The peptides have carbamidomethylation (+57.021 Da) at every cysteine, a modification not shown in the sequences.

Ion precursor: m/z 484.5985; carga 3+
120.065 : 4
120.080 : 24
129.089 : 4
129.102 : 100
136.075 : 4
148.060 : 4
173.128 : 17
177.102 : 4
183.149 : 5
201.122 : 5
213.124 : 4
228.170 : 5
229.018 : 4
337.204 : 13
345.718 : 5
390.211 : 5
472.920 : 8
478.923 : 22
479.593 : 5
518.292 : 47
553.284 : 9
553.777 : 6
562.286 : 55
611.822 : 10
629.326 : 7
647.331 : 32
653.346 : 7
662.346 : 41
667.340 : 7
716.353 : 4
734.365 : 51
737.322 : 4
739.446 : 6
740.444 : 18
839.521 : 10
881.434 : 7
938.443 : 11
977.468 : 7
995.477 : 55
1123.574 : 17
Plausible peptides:
* KTVKGGFSETRIE, almost certain, 99%
Modifications: none; Elemental formula: C63H106N18O21; Precursor mass error: -3.0 ppm; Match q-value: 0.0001; Protein match: Band 4.1-like protein 1 (EPB41L1, Q9H4G0); Taxon: Homo sapiens
Fragment matches: 148.060 = y1+ | 518.292 = y4+ | 647.331 = y5+ | 734.365 = y6+ | 881.434 = y7+ | 938.443 = y8+ | 995.477 = y9+ | 1123.574 = y10+ | 562.286 = y10++ | 611.822 = y11++ | 662.346 = y12++ | 629.326 = y5-H2O+ | 716.353 = y6-H2O+ | 977.468 = y9-H2O+ | 553.284 = y10-H2O++ | 553.777 = y10-NH3++ | 653.346 = y12-H2O++ | 213.124 = b2-NH3+ | 478.923 = p-NH3+++ | 173.128 = TV-CO internal | 201.122 = TV internal | 228.170 = VK internal | 390.211 = KGGF internal | 120.080 = Imm-F

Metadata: Sample from Homo sapiens. Sample conditions: material: frontal cortex; clinical group: Alzheimer's disease. The digesting enzyme was Lys-N. Instrument and fragmentation method: Orbitrap Eclipse, HCD.